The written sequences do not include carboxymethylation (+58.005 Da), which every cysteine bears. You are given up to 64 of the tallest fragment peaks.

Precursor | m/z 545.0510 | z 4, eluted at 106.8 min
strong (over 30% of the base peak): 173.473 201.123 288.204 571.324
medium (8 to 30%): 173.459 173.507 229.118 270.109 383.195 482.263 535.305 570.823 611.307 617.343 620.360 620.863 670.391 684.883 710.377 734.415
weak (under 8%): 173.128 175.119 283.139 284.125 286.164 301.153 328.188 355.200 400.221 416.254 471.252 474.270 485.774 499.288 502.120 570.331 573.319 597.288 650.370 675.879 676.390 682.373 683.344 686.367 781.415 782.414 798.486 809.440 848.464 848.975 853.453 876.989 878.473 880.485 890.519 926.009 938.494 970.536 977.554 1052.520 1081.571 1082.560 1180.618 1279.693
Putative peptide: DIVPGDIVEVAVGDKVPADLR
Chance of being right: 0.50
Close rivals: DIVPGDIVEVAVGDKVPADIR, probability 0.50
The I/L forms fit the peaks equally well.
Peak identities (best match): 175.119 y1 | 201.123 a2 | 229.118 b2 | 270.109 PGD internal | 284.125 PAD internal | 286.164 y5(2+) | 288.204 y2 | 301.153 GDK internal | 328.188 b3 | 383.195 PGDI internal | 400.221 VGDK internal | 474.270 y4 | 482.263 b5 | 485.774 y9(2+) | 535.305 y10(2+) | 570.823 y11(2+) | 571.324 y5 | 597.288 b6 | 611.307 PGDIVE internal | 617.343 y18(3+) | 620.360 y12(2+) | 620.863 y12(2+)+i | 650.370 y19(3+) | 670.391 y6 | 675.879 y13-H2O(2+) | 684.883 y13(2+) | 710.377 b7 | 734.415 y14(2+) | 798.486 y7 | 809.440 b8 | 848.464 y16(2+) | 876.989 y17(2+) | 938.494 b9 | 970.536 y9

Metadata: Taxonomy: Sus scrofa. Digestion enzyme: trypsin. The experiment used Orbitrap Fusion as its mass spectrometer.